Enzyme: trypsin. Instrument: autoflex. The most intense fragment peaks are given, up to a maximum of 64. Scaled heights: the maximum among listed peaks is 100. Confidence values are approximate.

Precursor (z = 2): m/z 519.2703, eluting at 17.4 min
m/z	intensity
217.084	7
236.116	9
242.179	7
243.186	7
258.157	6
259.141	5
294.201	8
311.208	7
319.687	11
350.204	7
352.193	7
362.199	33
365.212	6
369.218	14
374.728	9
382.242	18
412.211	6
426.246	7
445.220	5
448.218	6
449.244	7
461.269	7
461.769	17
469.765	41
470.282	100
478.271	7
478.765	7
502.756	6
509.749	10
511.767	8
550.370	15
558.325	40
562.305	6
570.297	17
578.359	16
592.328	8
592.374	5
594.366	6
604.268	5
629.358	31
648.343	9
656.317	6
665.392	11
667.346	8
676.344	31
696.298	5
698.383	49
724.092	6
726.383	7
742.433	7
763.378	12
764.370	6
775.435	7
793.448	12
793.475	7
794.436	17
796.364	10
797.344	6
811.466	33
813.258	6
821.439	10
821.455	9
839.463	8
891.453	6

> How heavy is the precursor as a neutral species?
The calculation (m/z − 1.00728) × 2 returns 1036.526 Da.

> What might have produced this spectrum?
KLS(ph)APVSQK
Reliability: high
Runners-up: none close

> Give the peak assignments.
311.208: b3-H3PO4+, 362.199: y3+, 382.242: b4-H3PO4+, 461.269: y4+, 470.282: precursor-H3PO4++, 558.325: y5+, 578.359: b6-H3PO4+, 629.358: y6+, 665.392: b7-H3PO4+, 676.344: b6+, 698.383: y7-H3PO4+, 763.378: b7+, 793.448: b8-H3PO4+, 796.364: y7+, 811.466: y8-H3PO4+

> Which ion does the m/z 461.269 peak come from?
The ion y4+ gives the peak at m/z 461.269; it corresponds to the last 4 residues (VSQK), charge 1+.